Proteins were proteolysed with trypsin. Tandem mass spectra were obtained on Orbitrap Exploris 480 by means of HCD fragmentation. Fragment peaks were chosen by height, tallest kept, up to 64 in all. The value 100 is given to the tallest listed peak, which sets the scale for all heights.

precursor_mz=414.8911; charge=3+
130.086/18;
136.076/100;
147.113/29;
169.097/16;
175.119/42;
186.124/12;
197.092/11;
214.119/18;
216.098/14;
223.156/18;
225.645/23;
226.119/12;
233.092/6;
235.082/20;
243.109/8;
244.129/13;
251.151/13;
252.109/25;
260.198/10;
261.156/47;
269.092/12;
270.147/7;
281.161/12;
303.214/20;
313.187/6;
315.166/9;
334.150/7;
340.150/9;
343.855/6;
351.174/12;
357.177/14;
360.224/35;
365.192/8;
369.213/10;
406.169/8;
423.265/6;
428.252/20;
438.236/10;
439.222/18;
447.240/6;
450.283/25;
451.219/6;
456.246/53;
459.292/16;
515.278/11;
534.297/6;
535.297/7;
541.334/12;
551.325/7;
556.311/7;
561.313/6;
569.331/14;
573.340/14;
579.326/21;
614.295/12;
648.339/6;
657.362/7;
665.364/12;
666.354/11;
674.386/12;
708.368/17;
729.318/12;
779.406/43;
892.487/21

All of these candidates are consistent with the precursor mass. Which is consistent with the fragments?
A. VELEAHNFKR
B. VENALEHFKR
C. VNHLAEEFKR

Choice C, VNHLAEEFKR.

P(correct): 99%
Labelled peaks: {"y(6)": 779.406, "y(1)": 175.119, "y(3)": 450.283, "y(3)^2": 225.645, "y(7)": 892.487, "y(4)": 579.326, "y(2)": 303.214, "b(2)": 214.119, "y(5)": 708.368, "a(2)": 186.124, "y(4)-H2O^2": 281.161, "b(3)": 351.174, "y(8)^2": 515.278, "b(2)-NH3": 197.092, "y(7)-NH3^2": 438.236, "internal-NHL": 365.192, "b(3)-NH3": 334.150, "b(5)": 535.297, "b(4)-NH3": 447.240, "y(8)^3": 343.855, "y(4)-H2O": 561.313}